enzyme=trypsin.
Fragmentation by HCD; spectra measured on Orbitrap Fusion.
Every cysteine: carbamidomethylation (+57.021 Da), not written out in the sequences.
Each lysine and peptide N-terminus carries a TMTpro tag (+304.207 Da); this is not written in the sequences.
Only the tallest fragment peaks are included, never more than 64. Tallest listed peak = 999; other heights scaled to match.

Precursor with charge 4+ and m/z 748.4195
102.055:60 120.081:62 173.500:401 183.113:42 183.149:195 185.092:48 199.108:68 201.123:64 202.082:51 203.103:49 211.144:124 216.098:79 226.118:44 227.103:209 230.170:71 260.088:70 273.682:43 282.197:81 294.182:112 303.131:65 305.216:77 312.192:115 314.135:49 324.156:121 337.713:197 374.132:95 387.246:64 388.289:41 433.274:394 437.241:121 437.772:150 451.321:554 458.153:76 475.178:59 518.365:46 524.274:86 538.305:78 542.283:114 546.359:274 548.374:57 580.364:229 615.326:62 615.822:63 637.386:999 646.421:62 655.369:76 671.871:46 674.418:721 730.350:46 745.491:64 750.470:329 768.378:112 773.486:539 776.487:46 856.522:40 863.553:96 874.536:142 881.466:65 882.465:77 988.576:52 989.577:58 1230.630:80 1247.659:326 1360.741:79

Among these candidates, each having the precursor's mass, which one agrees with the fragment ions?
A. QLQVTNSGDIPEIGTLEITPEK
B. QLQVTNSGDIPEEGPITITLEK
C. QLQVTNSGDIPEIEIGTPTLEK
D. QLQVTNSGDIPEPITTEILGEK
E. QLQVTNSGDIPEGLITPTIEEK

QLQVTNSGDIPEPITTEILGEK (D).

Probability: 0.99
Peak assignments:
| m/z | ion |
|---|---|
| 451.32 | y(1)+ |
| 580.36 | y(2)+ |
| 637.39 | y(3)+ |
| 750.47 | y(4)+ |
| 863.55 | y(5)+ |
| 433.27 | b(1)+ |
| 546.36 | b(2)+ |
| 674.42 | b(3)+ |
| 773.49 | b(4)+ |
| 874.54 | b(5)+ |
| 988.58 | b(6)+ |
| 1247.66 | b(9)+ |
| 1360.74 | b(10)+ |
| 856.52 | b(5)-H2O+ |
| 1230.63 | b(9)-NH3+ |
| 518.37 | a(2)+ |
| 646.42 | a(3)+ |
| 745.49 | a(4)+ |
| 183.11 | int VT-H2O |
| 183.15 | int IP-CO |
| 185.09 | int TT-H2O |
| 199.11 | int PE-CO |
| 201.12 | int VT |
| 202.08 | int NS |
| 203.10 | int TT |
| 211.14 | int IP |
| 216.10 | int TN |
| 227.10 | int PE |
| 260.09 | int SGD |
| 294.18 | int PIT-H2O |
| 303.13 | int TNS |
| 312.19 | int PIT |
| 324.16 | int PEP |
| 374.13 | int NSGD |
| 437.24 | int IPEP |
| 542.28 | int PITTE |
| 655.37 | int PITTEI |
| 102.06 | Imm-E |
| 305.22 | whole tag |
| 989.58 | b(6)+ isotope |